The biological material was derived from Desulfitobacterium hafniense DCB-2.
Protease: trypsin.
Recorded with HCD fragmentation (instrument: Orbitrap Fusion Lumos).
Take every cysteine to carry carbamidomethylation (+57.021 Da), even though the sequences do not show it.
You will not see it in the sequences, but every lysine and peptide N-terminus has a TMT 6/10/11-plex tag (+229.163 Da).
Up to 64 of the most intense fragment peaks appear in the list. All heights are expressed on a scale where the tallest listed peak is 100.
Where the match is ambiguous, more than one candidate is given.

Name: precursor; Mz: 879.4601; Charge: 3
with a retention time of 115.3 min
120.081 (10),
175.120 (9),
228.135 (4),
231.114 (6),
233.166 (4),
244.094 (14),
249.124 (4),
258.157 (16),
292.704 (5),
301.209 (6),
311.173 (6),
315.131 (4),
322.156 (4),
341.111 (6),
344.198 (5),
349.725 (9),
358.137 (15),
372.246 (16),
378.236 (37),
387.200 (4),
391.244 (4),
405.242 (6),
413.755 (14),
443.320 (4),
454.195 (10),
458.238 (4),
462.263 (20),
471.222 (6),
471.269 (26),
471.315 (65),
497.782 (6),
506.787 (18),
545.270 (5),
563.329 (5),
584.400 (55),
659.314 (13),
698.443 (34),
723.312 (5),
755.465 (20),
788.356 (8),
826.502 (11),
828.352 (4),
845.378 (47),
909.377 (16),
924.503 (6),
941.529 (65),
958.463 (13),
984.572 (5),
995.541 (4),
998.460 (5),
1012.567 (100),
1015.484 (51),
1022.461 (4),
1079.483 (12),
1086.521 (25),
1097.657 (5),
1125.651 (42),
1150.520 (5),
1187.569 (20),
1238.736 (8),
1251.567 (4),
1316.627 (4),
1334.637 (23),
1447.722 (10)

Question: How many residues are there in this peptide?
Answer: 24 residues long.

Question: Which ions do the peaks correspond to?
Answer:
m/z 175.120: y1
m/z 322.156: y2
m/z 723.312: y6
m/z 909.377: y8
m/z 1022.461: y9
m/z 1079.483: y10
m/z 1150.520: y11
m/z 1251.567: y12
m/z 301.209: b1
m/z 372.246: b2
m/z 471.315: b3
m/z 584.400: b4
m/z 698.443: b5
m/z 755.465: b6
m/z 826.502: b7
m/z 941.529: b8
m/z 1012.567: b9
m/z 1125.651: b10
m/z 1238.736: b11
m/z 258.157: y2-64
m/z 387.200: y3-64
m/z 458.238: y4-64
m/z 545.270: y5-64
m/z 659.314: y6-64
m/z 788.356: y7-64
m/z 845.378: y8-64
m/z 958.463: y9-64
m/z 1015.484: y10-64
m/z 1086.521: y11-64
m/z 1187.569: y12-64
m/z 1334.637: y13-64
m/z 1447.722: y14-64
m/z 924.503: b8-17
m/z 995.541: b9-17
m/z 443.320: a3
m/z 984.572: a9
m/z 1097.657: a10
m/z 228.135: int(LN)
m/z 231.114: int(FT-18)
m/z 244.094: int(EN)
m/z 249.124: int(FT)
m/z 315.131: int(GADA)
m/z 358.137: int(NGAD)
m/z 120.081: imm F

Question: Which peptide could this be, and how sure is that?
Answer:
* AAVLNGADAIIFTAGLGENSAEM(ox)R [0.99]

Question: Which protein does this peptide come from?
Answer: Acetate kinase (ackA, B8FRT2), residues 317 to 340.

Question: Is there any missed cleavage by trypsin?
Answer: Missed cleavages: none.

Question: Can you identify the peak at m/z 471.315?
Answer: At m/z 471.315: b3, corresponding to the first 3 residues (AAV), charge 1+.

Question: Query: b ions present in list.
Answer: b1, b2, b3, b4, b5, b6, b7, b8, b9, b10 and b11.